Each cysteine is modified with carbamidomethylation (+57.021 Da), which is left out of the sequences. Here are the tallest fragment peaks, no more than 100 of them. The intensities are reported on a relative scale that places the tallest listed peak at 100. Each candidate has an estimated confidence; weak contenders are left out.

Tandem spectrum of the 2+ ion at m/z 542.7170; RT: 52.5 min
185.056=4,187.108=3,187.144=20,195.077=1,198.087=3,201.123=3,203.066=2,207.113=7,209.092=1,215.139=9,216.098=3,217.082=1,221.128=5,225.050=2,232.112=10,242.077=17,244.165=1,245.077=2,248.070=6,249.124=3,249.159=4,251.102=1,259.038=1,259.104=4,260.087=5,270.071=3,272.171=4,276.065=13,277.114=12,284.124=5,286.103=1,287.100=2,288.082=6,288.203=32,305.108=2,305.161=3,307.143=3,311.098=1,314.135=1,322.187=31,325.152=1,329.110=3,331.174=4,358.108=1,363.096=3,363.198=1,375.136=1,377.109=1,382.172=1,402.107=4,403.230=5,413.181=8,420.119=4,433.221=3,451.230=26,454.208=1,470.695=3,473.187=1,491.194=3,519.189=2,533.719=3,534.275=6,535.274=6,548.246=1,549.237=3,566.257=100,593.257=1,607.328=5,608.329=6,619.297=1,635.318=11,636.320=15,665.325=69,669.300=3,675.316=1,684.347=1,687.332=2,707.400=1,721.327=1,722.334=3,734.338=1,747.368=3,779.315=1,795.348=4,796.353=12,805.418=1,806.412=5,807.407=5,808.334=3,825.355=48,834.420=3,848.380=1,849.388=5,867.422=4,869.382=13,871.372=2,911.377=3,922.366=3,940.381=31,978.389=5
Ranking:
- GSDCVDQ[Deamidated]FR: 90%
Mods: deamidation on Q7 | Error: -8.9 ppm | Share of listed intensity explained: 57% | Organism: Homo sapiens | Measured neutral mass: 1083.419 Da | Order taken from the database: G1-S2, F8-R9
Fragment annotation:
ion	m/z
int(SD-18)	185.056
int(SD)	203.066
int(DQ[Deamidated]-28)	217.082
b3-18	242.077
int(DQ[Deamidated])	245.077
int(DC-28)	248.070
b3	260.087
int(DC)	276.065
y2-17	305.161
y2	322.187
int(SDC)	363.096
int(DCV)	375.136
b4-18	402.107
y6^2	413.181
b4	420.119
y3-18	433.221
y3	451.230
y7^2	470.695
a5	491.194
b5	519.189
prec-18^2	533.719
y4-18	548.246
y4	566.257
y5	665.325
y6-17	808.334
y6	825.355
y7-18	922.366
y7	940.381

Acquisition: Organism(s): Homo sapiens. Sample conditions: run type: fraction series; material: cell lysate tryptic digest; method: 2D SCX-RP UHPLC-MS/MS, long gradients; fraction: SCX 10 mM salt step. The enzyme used for digestion was trypsin. The method of fragmentation was HCD.